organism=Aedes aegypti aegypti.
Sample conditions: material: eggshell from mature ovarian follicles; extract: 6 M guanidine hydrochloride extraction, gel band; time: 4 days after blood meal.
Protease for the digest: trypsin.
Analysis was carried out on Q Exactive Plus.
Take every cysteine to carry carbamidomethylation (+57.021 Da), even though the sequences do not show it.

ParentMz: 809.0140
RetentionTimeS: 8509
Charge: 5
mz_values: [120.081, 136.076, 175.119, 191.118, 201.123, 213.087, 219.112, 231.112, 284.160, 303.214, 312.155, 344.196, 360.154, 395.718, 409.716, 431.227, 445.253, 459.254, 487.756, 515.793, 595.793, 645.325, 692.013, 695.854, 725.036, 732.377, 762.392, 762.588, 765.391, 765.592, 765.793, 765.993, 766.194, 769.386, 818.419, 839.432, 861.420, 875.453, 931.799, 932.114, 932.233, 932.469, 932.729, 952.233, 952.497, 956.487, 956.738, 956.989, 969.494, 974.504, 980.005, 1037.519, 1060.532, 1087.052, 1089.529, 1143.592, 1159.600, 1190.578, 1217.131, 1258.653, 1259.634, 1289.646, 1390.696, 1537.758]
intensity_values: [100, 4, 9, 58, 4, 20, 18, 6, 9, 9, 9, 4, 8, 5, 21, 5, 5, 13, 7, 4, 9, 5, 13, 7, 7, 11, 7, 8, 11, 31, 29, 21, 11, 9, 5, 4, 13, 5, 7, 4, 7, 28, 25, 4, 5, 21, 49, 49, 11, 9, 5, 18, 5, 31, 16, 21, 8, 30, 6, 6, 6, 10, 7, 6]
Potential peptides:
1. AFPPRPQNQVLTDINRVDDDVIFTVTDLENWEKR, 90%
Mods: none | Calculated mass: 4040.0392 Da | Precursor error: -1.4 ppm | Share of listed intensity explained: 52% | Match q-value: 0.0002 | Observed mass: 4040.034 Da
Labelled peaks: 120.081 (immonium F), 191.118 (a(2)+), 765.592 (y(32)^5 isotope), 1190.578 (y(9)+), 765.793 (y(32)^5 2nd isotope), 765.993 (y(32)^5 3rd isotope), 956.487 (y(7)-H2O+), 219.112 (b(2)+), 1089.529 (y(8)+), 861.420 (y(6)+), 765.391 (y(32)^5), 732.377 (y(5)+), 969.494 (y(24)+++), 1289.646 (y(10)+), 974.504 (y(7)+), 303.214 (y(2)+), 769.386 (y(12)++), 595.793 (y(9)++), 175.119 (y(1)+), 1390.696 (y(11)+), 487.756 (y(7)++), 931.799 (y(23)+++), 695.854 (y(11)++), 1537.758 (y(12)+), 645.325 (y(10)++), 875.453 (y(14)++), 201.123 (int(TV))